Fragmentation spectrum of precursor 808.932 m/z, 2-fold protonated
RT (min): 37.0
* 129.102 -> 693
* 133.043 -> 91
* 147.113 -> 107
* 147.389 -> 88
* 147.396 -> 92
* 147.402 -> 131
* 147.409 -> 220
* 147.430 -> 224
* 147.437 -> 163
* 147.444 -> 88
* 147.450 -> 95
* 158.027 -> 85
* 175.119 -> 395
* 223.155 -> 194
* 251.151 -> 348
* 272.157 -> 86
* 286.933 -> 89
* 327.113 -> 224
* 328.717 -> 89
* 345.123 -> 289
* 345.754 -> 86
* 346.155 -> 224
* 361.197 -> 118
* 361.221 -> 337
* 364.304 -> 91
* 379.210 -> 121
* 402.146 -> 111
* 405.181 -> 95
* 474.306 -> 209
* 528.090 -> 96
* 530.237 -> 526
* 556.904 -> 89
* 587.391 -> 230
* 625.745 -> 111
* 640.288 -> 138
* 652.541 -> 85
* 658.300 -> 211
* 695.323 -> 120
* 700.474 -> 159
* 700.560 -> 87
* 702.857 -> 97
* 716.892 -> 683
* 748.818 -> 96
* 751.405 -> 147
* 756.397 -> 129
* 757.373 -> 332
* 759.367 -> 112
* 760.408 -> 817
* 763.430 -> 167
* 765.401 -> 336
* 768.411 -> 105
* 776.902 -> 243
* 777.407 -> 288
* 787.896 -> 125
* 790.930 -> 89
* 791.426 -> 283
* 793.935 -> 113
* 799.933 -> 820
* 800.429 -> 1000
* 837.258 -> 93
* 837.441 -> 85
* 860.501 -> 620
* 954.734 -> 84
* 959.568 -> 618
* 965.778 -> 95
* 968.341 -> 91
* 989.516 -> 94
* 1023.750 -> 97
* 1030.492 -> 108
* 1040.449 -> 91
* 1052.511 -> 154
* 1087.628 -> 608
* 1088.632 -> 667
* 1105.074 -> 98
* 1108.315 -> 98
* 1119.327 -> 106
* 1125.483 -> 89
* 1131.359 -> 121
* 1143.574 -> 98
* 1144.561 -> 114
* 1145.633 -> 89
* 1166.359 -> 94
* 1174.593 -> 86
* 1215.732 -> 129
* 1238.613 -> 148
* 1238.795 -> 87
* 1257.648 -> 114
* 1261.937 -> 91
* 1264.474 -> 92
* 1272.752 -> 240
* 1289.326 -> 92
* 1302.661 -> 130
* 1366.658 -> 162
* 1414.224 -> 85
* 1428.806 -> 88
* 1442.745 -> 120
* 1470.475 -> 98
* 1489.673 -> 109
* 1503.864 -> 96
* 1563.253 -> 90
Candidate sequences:
#1 PSC[+57.0215]GKQVC[+57.0215]LLLSVR [0.99]
Calculated mass: 1615.8538 Da | Explained intensity: 52% | Precursor neutral mass: 1615.849 Da
Matched peaks:
mz,ion
800.429,precursor-NH3++
799.933,precursor-H2O++
760.408,y13++
716.892,y12++
1088.632,y9+ 13C
860.501,y7+
959.568,y8+
1087.628,y9+
530.237,b5+
175.119,y1+
361.221,y3+
757.373,b7+
345.123,b3+
1272.752,y11+
587.391,y5+
327.113,b3-H2O+
346.155,int. C[+57.0215]GK
658.300,b6+
474.306,y4+
700.474,y6+
751.405,y13-H2O++
640.288,b6-H2O+
1215.732,y10+
1442.745,b13+
402.146,b4+
1030.492,b9+
1143.574,b10+
133.043,immonium C(cam)

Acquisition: Experimental condition: run type: standard. Fragment ions were generated by HCD. Sample: chemically synthesised peptides.